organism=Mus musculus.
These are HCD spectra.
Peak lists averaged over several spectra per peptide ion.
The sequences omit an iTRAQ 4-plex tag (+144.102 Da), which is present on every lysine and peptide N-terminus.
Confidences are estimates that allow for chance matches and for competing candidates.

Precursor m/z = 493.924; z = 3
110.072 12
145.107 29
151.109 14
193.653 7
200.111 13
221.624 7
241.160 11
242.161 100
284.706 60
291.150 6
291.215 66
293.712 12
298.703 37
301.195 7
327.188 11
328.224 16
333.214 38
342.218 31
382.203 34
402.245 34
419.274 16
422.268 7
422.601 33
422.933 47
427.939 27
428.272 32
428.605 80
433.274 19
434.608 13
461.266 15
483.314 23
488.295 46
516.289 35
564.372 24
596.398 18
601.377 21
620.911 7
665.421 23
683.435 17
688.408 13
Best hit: RLS(ph)LSLS(ph)QK
Confidence: confident
Mods: phosphorylation on S3 and phosphorylation on S7
Molecular formula: C52[13C]6H108N16[15N]2O22P2
Intensity explained: 49%
Cleavages seen: 4 of 8
Protein: Striated muscle-specific serine/threonine-protein kinase (Speg, Q62407)
Location: 2411-2419
Order not fixed by the main ion series: L2-S3, L4-S7
Explained peaks: 145.107 whole tag, 151.109 b1^2, 242.161 b3-98^2, 291.150 b3^2, 291.215 y1, 298.703 b4-98^2, 301.195 y4-98^2, 342.218 b5-98^2, 382.203 b5-18^2, 402.245 y2-17, 419.274 y2, 461.266 p-98^3, 483.314 b3-98, 488.295 y3-98, 596.398 b4-98, 601.377 y4-98, 683.435 b5-98, 688.408 y5-98